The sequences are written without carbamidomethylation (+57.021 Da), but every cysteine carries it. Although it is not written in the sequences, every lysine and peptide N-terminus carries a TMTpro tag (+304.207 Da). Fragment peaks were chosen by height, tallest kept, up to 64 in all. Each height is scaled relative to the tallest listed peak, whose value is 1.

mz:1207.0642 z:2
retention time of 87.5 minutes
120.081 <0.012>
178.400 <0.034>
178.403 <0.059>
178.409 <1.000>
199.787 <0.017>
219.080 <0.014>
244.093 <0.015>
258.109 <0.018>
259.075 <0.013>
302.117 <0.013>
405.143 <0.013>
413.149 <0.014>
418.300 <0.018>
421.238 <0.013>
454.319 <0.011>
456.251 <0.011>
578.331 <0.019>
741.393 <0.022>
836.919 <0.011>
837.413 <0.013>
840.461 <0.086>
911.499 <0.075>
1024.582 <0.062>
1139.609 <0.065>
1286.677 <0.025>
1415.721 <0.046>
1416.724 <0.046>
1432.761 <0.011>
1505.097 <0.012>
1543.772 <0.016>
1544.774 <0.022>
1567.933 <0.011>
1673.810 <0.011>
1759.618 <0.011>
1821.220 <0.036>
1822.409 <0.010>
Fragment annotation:
418.300: b1 +L
578.331: b2 +C
741.393: b3 +Y
840.461: b4 +V
911.499: b5 +A
1024.582: b6 +L
1139.609: b7 +D
1286.677: b8 +F
1415.721: b9 +E
1543.772: b10 +Q
405.143: int(QEM[Oxidation])
120.081: Imm-F
1416.724: b9 M+1
1544.774: b10 M+1
Ranking:
1. LCYVALDFEQEM[Oxidation]ATAASSS (confidence 99%)
Mods: oxidation on M12 | Monoisotopic mass: 2412.1150 Da | Precursor error: -0.5 ppm | Explained intensity: 28% | Order not fixed by the main ion series: E11-S19

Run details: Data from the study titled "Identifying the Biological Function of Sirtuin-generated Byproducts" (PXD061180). Species: Homo sapiens. Recorded for this sample: strain: HCT116; material: cell lysate; extract: soluble fraction after 48-58 °C heat gradient; multiplexed treatments: water control, O-acetyl-ADP-ribose, ADP-ribose, nicotinamide, NAD, AMP (1 mM each). The protease here was trypsin. Acquisition details: instrument Orbitrap Fusion Lumos, fragmentation HCD.